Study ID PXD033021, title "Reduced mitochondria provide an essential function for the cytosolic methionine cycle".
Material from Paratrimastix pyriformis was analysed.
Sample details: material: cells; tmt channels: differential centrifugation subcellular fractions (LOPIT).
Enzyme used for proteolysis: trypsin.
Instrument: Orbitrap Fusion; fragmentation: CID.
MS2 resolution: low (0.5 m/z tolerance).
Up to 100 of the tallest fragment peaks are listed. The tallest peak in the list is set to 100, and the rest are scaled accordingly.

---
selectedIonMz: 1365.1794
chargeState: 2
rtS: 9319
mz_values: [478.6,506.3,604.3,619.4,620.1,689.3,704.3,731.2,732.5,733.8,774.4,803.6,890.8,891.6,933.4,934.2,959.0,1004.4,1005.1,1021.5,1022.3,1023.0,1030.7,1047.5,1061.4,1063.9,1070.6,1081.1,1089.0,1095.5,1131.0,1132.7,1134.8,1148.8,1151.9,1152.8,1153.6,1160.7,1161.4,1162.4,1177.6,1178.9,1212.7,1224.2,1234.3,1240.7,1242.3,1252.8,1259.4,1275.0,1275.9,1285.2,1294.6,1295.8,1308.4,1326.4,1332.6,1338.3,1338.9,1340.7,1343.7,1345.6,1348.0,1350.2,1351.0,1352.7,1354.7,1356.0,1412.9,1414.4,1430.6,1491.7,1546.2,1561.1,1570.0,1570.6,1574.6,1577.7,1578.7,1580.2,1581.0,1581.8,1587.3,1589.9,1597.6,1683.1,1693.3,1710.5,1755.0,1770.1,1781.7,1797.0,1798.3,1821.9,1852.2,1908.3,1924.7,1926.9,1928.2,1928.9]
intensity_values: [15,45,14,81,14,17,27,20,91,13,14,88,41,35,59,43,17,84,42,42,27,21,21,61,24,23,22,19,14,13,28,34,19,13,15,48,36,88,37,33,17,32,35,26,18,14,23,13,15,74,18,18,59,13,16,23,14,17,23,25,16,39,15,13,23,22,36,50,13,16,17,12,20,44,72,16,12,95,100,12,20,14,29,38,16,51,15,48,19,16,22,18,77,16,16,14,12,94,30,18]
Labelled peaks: y(5) (604.3) | y(8) (933.4) | y(9) (1047.5) | y(10) (1160.7) | y(14) (1577.7) | y(17) (1926.9) | b(2) (506.3) | b(3) (619.4) | b(4) (732.5) | b(5) (803.6) | b(6) (890.8) | b(7) (1021.5) | b(8) (1152.8) | b(12) (1570.0) | b(13) (1683.1) | b(14) (1797.0) | y(16)-H2O (1821.9) | b(8)-H2O (1134.8) | p-H2O(2+) (1356.0) | b(7) iso1 (1022.3) | b(8) iso1 (1153.6) | y(14) iso1 (1578.7)
Best match: [+229.1629]-YLILASMMSQSDINPMTAQETR, probability 99%
Mods: a TMT 6/10/11-plex tag on the N-terminus | Elemental formula: C113[13C]4H194N29[15N]O38S3 | Theoretical neutral mass: 2728.3437 Da | Mass error: +0.2 ppm | Organism: Paratrimastix pyriformis | Precursor neutral mass: 2728.344 Da | Stretches of unproven order: Y1-L2, S9-D12, P15-T17, A18-R22